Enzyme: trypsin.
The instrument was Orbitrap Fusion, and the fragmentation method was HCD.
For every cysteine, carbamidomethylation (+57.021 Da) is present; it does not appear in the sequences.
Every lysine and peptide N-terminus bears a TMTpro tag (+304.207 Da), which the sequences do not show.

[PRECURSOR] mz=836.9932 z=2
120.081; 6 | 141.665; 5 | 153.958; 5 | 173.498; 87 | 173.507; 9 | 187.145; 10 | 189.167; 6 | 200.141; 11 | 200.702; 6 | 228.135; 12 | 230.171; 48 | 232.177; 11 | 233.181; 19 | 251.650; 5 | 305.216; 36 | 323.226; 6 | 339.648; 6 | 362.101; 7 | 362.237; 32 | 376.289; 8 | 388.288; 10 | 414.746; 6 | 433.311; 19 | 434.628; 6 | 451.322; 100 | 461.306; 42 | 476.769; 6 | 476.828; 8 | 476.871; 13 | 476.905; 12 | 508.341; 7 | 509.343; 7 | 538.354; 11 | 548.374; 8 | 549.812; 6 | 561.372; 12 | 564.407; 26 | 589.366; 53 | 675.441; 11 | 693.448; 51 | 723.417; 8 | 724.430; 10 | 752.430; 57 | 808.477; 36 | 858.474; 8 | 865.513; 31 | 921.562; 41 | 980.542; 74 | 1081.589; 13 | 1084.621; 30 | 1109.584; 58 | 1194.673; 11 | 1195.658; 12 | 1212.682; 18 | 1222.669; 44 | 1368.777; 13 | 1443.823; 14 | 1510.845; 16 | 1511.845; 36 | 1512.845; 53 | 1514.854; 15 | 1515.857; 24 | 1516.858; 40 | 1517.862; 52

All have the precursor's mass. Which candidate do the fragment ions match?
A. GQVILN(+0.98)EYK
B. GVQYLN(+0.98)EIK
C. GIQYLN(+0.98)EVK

B - GVQYLN(+0.98)EIK. A count of matched b and y ions gives 5 for A, 15 for B and 3 for C.

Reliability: very high
Matched peaks:
451.322,y_1
980.542,b_6
1109.584,b_7
752.430,b_4
589.366,b_3
693.448,y_3
1222.669,b_8
461.306,b_2
921.562,y_5
305.216,tag ion
808.477,y_4
362.237,b_1
865.513,b_5
1084.621,y_6
564.407,y_2
433.311,a_2
1212.682,y_7
1081.589,a_7
228.135,int. VQ
1195.658,y_7-NH3
561.372,a_3
675.441,y_3-H2O
1194.673,y_7-H2O
200.141,int. VQ-CO
724.430,a_4